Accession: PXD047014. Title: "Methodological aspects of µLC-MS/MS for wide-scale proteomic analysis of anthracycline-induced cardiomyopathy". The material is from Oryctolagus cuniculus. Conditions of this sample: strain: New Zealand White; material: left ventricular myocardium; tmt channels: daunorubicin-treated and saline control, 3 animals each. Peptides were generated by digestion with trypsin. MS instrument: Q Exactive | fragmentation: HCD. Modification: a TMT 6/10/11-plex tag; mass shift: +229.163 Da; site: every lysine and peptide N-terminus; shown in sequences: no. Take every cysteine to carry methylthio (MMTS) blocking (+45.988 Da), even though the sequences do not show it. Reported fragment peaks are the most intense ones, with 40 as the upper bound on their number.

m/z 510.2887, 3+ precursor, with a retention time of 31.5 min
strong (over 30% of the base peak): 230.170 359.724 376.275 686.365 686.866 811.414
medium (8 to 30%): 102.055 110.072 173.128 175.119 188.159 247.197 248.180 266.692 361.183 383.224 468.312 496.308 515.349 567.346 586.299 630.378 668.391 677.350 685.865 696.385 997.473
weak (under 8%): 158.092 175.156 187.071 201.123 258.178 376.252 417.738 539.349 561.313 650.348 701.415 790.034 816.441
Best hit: H(+15.99)IAEDADRK
P(correct): 0.90
PTMs: oxidation on H1; Molecular formula: C59[13C]8H111N17[15N]2O21; Precursor mass error: +2.1 ppm; Share of listed intensity explained: 65%; Bond coverage: 7 of 8; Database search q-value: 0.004; Protein match: Tropomyosin alpha-1 chain (TPM1, P58772); Species: Oryctolagus cuniculus; Neutral mass: 1527.844 Da; Residues the ladder does not order: A6-D7
Explained peaks: 102.055 -> immonium E; 110.072 -> immonium H; 187.071 -> internal DA; 230.170 -> whole tag; 258.178 -> y2-NH3++; 266.692 -> y2++; 359.724 -> y4++; 376.275 -> y1+; 383.224 -> b1+; 468.312 -> a2+; 496.308 -> b2+; 515.349 -> y2-NH3+; 539.349 -> a3+; 567.346 -> b3+; 630.378 -> y3-NH3+; 668.391 -> a4+; 696.385 -> b4+; 701.415 -> y4-NH3+; 811.414 -> b5+; 816.441 -> y5-NH3+; 997.473 -> b7+